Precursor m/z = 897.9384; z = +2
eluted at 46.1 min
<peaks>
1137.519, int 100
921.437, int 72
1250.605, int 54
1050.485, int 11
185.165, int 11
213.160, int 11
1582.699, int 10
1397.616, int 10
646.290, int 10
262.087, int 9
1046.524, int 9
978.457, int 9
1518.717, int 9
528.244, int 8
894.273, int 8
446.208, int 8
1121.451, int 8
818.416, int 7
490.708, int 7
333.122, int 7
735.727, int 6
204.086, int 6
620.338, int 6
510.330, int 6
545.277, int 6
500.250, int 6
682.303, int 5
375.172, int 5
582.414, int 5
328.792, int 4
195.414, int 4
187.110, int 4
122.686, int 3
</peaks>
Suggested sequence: VLANM(ox)ISEPRISYGND
Estimated confidence: probable
Close rivals: none
Modifications: oxidation on M5 | Theoretical neutral mass: 1793.8618 Da | Share of listed intensity explained: 75% | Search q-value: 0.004 | From protein: Amyloid-beta precursor protein (APP, P05067) | Location: 576-591 | Protein's organism: Homo sapiens | Precursor neutral mass: 1793.862 Da | Order not shown by the fragments: V1-L2, A3-N4, P9-D16
What each peak is: 921.437 is y8; 1050.485 is y9; 1137.519 is y10; 1250.605 is y11; 1397.616 is y12; 1582.699 is y14; 213.160 is b2; 545.277 is b5; 1518.717 is y14-CH4SO; 528.244 is b5-NH3; 185.165 is a2; 262.087 is internal NM(ox); 333.122 is internal ANM(ox); 375.172 is internal NM(ox)I; 446.208 is internal LANM(ox)

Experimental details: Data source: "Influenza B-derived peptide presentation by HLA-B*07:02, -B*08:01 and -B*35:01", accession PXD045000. The sample derives from Homo sapiens. Sample details: strain: C1R.B*07:02; material: B-lymphoblastoid cells; genotype: transfected with HLA-B*07:02; treatment: uninfected; extract: HLA class I peptides immunopurified with W6/32 antibody; fraction: pool 9. No protease step here; the peptides were measured undigested. The instrument used was Q Exactive.